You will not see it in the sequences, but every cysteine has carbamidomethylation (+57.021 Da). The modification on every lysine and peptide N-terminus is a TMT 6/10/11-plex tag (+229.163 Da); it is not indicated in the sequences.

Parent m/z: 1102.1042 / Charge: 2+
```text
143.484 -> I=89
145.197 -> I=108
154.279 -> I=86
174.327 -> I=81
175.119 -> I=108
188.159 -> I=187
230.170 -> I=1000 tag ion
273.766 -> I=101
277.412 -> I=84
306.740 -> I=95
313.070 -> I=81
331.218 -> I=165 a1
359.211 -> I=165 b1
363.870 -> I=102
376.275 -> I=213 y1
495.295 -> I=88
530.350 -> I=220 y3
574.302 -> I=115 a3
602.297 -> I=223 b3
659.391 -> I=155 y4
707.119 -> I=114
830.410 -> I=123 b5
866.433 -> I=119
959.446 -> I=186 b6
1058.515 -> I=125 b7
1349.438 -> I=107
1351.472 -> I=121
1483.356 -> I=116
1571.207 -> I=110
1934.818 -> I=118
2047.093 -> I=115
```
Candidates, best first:
1. ENEVEEVKEEGPK (0.99)
Molecular formula: C87[13C]12H162N19[15N]3O33 | Theoretical neutral mass: 2202.1988 Da | Mass error: -2.3 ppm | Organism: Homo sapiens | Neutral mass: 2202.194 Da | Stretches of unproven order: N2-E3, V4-E5, K8-E9, G11-P12

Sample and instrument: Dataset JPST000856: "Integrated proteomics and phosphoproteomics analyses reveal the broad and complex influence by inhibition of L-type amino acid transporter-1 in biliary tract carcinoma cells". The sample under study is from Homo sapiens. The sample: strain: KKU-100; material: biliary tract cancer cells; extract: whole proteome. Peptides were generated by digestion with trypsin. The instrument was Q Exactive.